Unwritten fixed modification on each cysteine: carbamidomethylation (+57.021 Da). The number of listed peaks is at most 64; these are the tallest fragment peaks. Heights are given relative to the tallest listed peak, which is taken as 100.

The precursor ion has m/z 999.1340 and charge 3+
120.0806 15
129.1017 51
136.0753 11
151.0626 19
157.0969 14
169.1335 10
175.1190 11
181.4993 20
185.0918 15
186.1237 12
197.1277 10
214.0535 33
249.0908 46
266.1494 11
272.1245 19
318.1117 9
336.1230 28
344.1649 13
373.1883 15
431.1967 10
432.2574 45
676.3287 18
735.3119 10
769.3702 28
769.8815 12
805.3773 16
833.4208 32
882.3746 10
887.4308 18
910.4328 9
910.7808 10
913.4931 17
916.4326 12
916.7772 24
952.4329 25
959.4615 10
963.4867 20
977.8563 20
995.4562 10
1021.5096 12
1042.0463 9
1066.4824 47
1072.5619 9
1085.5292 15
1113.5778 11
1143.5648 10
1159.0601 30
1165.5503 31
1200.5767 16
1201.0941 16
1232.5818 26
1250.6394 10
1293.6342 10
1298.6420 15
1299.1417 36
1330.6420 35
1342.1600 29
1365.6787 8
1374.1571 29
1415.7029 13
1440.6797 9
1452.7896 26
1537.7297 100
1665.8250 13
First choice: TM[Oxidation]SPVM[Oxidation]FEDFIKPFQVNFEEDGSLR (confidence 99%)
Mods: oxidation on M2 and oxidation on M6
Chemical formula: C134H199N31O43S2
Calculated mass: 2994.3779 Da
Precursor error: +0.7 ppm
Cleavages seen: 16 of 24
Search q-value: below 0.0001
Measured neutral mass: 2994.380 Da
Stretches of unproven order: T1-M2, P4-V5, E8-D9, F10-I11, F14-Q15, E20-D21, G22-L24
Peaks accounted for: 175.1190 y(1), 432.2574 y(4), 676.3287 y(6), 805.3773 y(7), 952.4329 y(8), 1066.4824 y(9), 1165.5503 y(10), 1440.6797 y(12), 1537.7297 y(13), 769.3702 y(13)^2, 1665.8250 y(14), 833.4208 y(14)^2, 963.4867 y(16)^2, 1085.5292 y(18)^2, 1159.0601 y(19)^2, 1232.5818 y(20)^2, 1330.6420 y(22)^2, 887.4308 y(22)^3, 1374.1571 y(23)^2, 249.0908 b(2), 336.1230 b(3), 1200.5767 y(20)-64^2, 1298.6420 y(22)-64^2, 1342.1600 y(23)-64^2, 185.0918 b(2)-64, 272.1245 b(3)-64, 318.1117 b(3)-18, 169.1335 internal-PV-28, 197.1277 internal-PV, 344.1649 internal-PVM[Oxidation], 373.1883 internal-PFQ, 431.1967 internal-M[Oxidation]SPV, 120.0806 imm(F), 1299.1417 y(22)-64^2+i

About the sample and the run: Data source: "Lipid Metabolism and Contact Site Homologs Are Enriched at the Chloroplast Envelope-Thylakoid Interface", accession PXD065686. Sample from Lathyrus oleraceus. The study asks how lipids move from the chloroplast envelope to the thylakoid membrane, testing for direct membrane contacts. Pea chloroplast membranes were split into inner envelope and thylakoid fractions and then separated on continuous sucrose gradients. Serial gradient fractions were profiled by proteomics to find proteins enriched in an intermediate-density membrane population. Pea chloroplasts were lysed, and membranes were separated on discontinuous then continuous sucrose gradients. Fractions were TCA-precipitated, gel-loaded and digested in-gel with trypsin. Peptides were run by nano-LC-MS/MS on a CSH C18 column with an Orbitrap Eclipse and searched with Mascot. Sample conditions: material: chloroplast membrane fraction; extract: sucrose gradient membrane fraction, in-gel tryptic digest. The digesting enzyme was trypsin. MS used: Orbitrap Eclipse.